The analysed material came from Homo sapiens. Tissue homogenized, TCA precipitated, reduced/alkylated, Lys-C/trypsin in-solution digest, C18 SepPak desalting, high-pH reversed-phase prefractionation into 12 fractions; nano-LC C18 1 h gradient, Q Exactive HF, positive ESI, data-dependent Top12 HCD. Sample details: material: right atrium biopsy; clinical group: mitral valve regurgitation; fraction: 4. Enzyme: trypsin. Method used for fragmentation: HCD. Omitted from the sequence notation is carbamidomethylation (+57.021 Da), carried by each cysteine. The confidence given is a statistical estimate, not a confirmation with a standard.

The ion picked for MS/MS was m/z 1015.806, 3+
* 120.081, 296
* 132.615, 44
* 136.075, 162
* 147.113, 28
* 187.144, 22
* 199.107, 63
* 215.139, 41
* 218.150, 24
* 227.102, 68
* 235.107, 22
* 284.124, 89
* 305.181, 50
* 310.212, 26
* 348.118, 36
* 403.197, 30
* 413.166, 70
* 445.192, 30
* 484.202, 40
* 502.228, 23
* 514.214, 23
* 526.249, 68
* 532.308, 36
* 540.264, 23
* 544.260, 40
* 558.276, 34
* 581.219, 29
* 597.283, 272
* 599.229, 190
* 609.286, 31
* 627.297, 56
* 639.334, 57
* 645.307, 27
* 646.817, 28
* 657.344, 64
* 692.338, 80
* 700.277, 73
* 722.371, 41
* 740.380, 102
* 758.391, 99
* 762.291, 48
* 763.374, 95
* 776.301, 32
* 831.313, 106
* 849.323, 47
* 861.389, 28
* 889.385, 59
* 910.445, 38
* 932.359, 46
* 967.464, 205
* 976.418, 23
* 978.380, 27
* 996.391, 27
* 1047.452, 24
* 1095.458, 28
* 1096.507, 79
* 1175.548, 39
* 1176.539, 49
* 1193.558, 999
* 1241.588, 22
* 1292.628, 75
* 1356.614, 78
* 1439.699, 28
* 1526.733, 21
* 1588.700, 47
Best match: LTIDDVTPADEADYSFVPEGFACNLSAK
Match probability: 0.99
PTMs: only the fixed ones
Molecular formula: C134H201N31O48S
Calculated mass: 3044.3961 Da
Matched intensity: 79%
Taxon: Homo sapiens
Neutral mass: 3044.396 Da
What each peak is: 120.081 -> immonium F, 136.075 -> immonium Y, 147.113 -> y1, 187.144 -> a2, 199.107 -> internal-TP, 215.139 -> b2, 218.150 -> y2, 227.102 -> internal-PE, 235.107 -> internal-SF, 284.124 -> internal-PAD, 305.181 -> y3, 310.212 -> b3-18, 413.166 -> internal-PADE, 445.192 -> internal-TIDD, 484.202 -> internal-PADEA, 502.228 -> internal-PEGFA, 532.308 -> y5, 540.264 -> b5-18, 558.276 -> b5, 597.283 -> y11^2+, 599.229 -> internal-PADEAD, 639.334 -> b6-18, 646.817 -> y12^2+, 657.344 -> b6, 692.338 -> y6, 740.380 -> b7-18, 758.391 -> b7, 763.374 -> y7, 910.445 -> y8, 967.464 -> y9, 1096.507 -> y10, 1175.548 -> y11-18, 1176.539 -> y11-17, 1193.558 -> y11, 1241.588 -> b12, 1292.628 -> y12, 1356.614 -> b13, 1439.699 -> y13, 1526.733 -> y14, 1588.700 -> b15-18